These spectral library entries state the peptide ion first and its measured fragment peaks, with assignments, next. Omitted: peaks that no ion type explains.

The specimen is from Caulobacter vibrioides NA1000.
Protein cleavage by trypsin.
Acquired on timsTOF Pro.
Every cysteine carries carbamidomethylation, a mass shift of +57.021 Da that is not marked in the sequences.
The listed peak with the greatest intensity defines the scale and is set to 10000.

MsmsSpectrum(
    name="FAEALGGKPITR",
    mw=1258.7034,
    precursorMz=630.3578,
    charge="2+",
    mz_array=np.array([219.114, 272.122, 276.168, 330.143, 348.156, 364.722, 385.206, 419.196, 421.267, 469.274, 486.302, 512.299, 556.824, 614.393, 621.355, 671.418, 711.414, 728.438, 774.413, 841.523, 912.562, 1041.606, 1112.655, 1259.708]),
    intensity_array=np.array([555, 856, 505, 469, 1703, 633, 346, 1257, 646, 688, 2200, 638, 1376, 688, 601, 901, 483, 10000, 396, 3542, 4725, 4158, 323, 9453]),
    label=["b2", "int. AEA", "y2", "b3-H2O", "b3", "y7 2+", "int. AEAL", "b4", "y8 2+", "y4-NH3", "y4", "y10-H2O 2+", "y11 2+", "y5", "precursor-H2O 2+", "y6", "y7-NH3", "y7", "b8", "y8", "y9", "y10", "y11", "precursor"]
)
Match confidence: 99%